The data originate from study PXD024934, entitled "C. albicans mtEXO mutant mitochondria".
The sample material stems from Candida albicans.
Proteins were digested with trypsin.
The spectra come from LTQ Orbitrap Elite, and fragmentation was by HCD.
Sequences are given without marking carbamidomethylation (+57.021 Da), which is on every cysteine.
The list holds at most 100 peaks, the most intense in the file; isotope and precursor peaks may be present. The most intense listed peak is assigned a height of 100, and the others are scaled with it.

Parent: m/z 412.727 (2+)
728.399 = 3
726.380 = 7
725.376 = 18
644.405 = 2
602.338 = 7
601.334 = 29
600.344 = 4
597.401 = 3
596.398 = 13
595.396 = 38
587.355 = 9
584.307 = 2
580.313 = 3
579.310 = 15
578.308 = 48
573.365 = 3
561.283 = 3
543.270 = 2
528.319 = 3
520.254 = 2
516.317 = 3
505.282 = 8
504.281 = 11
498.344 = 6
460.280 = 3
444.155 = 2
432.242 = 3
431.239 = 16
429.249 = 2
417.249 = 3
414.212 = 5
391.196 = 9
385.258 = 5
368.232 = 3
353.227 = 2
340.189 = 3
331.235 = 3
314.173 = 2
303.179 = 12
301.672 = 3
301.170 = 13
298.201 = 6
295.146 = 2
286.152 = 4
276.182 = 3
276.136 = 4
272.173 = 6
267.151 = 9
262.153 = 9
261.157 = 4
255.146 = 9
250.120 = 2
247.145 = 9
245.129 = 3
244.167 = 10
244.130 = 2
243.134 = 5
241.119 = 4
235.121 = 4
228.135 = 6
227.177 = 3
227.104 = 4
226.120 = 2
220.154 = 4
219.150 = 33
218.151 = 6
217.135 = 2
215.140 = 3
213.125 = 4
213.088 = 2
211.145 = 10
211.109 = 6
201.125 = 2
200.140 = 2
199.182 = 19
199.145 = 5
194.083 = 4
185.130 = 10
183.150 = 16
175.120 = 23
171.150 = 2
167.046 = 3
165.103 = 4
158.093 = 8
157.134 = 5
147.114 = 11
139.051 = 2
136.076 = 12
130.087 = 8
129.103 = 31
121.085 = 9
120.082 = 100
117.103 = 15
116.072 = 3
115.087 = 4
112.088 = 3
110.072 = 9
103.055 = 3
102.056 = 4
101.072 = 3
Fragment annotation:
101.072 Q immonium
112.088 R-NH3 immonium
120.082 F immonium
121.085 F immonium+i
158.093 y1-NH3
175.120 y1
219.150 a2
220.154 a2+i
247.145 b2
286.152 y3-NH3
303.179 y3
431.239 y4
432.242 y4+i
561.283 b5-H2O
578.308 y5
579.310 y5+i
580.313 y5+2i
725.376 y6
726.380 y6+i
Candidates: {"VFFQGAR": 0.98}
Matched intensity: 39%
Bond coverage: 5 of 6
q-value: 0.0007
Taxon: Candida albicans
Measured neutral mass: 823.439 Da